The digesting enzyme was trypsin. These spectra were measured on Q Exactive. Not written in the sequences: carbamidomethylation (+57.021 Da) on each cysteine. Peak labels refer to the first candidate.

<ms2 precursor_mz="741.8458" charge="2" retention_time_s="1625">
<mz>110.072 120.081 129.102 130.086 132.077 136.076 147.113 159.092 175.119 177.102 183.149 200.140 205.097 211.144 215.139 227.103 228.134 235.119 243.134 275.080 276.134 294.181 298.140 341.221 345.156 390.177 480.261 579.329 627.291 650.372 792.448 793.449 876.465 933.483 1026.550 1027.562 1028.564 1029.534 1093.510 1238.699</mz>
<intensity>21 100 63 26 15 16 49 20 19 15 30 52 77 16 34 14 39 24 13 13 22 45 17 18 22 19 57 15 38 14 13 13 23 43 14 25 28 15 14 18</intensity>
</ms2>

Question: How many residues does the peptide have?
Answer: Length: 13 residues.

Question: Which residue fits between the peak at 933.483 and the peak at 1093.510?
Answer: They sit 160.027 apart, and that matches cysteine (C) with carbamidomethylation (residue mass 160.031).

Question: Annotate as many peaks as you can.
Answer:
m/z 147.113: y_1
m/z 294.181: y_2
m/z 480.261: y_3
m/z 579.329: y_4
m/z 650.372: y_5
m/z 876.465: y_7
m/z 933.483: y_8
m/z 1093.510: y_9
m/z 205.097: b_2
m/z 276.134: b_3
m/z 390.177: b_4
m/z 129.102: y_1-H2O
m/z 130.086: y_1-NH3
m/z 177.102: a_2
m/z 227.103: int(PE)
m/z 275.080: int(NC)
m/z 298.140: int(PEA)
m/z 120.081: immonium F
m/z 159.092: immonium W

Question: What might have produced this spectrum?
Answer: FGANCGPEAVWFK
Match probability: 99%

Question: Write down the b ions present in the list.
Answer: b2, b3 and b4.